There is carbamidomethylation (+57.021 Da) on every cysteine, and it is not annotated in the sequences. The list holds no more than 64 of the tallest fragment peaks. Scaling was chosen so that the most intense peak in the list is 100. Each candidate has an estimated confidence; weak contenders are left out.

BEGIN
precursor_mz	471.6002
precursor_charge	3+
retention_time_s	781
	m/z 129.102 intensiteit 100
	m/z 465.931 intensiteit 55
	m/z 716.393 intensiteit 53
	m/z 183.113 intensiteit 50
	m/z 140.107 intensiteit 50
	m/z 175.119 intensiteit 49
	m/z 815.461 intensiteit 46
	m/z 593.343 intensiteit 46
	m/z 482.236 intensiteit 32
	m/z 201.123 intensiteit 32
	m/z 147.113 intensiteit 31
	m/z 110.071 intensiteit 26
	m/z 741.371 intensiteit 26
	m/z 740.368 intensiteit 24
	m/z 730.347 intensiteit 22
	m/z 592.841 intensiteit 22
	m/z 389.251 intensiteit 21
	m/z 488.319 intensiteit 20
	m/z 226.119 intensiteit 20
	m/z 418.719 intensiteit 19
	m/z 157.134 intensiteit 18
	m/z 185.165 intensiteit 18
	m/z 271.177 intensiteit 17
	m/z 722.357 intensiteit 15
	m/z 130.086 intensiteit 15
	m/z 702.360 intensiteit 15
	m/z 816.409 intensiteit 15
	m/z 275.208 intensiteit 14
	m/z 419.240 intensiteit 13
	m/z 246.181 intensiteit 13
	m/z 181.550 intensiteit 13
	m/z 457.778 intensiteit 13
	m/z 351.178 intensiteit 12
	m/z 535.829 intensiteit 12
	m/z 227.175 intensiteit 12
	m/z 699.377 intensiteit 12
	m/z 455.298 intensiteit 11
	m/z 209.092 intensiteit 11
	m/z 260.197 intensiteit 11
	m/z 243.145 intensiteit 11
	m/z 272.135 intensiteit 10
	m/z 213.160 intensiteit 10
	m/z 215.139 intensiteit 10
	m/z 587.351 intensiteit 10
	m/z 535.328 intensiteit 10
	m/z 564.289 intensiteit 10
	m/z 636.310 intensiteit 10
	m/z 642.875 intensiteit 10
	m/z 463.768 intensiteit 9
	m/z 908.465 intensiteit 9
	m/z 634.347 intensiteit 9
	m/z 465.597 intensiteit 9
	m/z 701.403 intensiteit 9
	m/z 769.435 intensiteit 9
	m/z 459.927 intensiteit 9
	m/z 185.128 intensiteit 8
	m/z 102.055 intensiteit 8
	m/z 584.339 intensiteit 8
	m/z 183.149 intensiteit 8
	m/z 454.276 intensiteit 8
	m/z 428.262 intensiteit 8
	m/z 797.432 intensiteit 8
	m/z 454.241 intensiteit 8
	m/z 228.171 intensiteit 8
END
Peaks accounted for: 147.113: y1 +K, 275.208: y2 +K, 389.251: y3 +N, 488.319: y4 +V, 535.328: y9^2, 592.841: y10^2 +D, 129.102: y1-H2O, 130.086: y1-NH3, 482.236: b4-H2O, 636.310: b6-H2O, 102.055: a1, 201.123: a2, 465.597: prec-H2O^3, 535.829: y9^2+i
Call: EVDRPGSK(+56.03)VNKK (probable)
Chemical formula: C60H105N19O20
Error: +0.3 ppm
Share of listed intensity explained: 27%
Bonds covered: 6 of 11
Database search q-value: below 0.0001
Taxon: Homo sapiens
Observed mass: 1411.779 Da
Residues whose order the peaks leave open: E1-V2, R4-K8

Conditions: The study covers Escherichia coli and Homo sapiens. Recorded for this sample: strain: A549; material: cells; treatment: 4% formaldehyde fixation; dose: 1 mM labeling reagent; time: 30 min labeling; medium: Ham's F-12K with 10% FBS. Cleavage enzyme: trypsin. Acquisition details: instrument Orbitrap Eclipse, fragmentation HCD.